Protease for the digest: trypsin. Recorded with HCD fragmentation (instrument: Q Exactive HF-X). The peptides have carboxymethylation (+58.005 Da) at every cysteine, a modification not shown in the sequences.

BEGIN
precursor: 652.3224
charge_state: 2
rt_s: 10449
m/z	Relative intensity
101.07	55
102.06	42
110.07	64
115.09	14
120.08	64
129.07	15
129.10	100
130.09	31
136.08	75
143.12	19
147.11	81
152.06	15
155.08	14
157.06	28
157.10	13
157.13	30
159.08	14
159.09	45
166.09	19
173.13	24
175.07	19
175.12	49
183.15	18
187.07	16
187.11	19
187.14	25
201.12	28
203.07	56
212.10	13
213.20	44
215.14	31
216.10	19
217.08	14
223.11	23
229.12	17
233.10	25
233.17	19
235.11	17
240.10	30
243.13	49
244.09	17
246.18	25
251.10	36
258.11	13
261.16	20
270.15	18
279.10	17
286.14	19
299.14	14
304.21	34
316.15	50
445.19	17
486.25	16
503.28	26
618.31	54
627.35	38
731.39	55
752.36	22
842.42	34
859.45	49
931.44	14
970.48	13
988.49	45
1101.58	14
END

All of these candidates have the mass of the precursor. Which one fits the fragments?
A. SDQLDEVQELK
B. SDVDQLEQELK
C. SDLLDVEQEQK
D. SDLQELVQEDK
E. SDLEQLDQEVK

E
b and y ions matched to peaks: 3 for A, 3 for B, 5 for C, 7 for D and 11 for E.

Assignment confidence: confident, 99%
Labelled peaks: [(101.07, "immonium Q"), (102.06, "immonium E"), (129.10, "y1-H2O"), (130.09, "y1-NH3"), (147.11, "y1"), (175.07, "a2"), (203.07, "b2"), (246.18, "y2"), (316.15, "b3"), (445.19, "b4"), (486.25, "y4-NH3"), (503.28, "y4"), (618.31, "y5"), (731.39, "y6"), (842.42, "y7-NH3"), (859.45, "y7"), (970.48, "y8-H2O"), (988.49, "y8"), (1101.58, "y9")]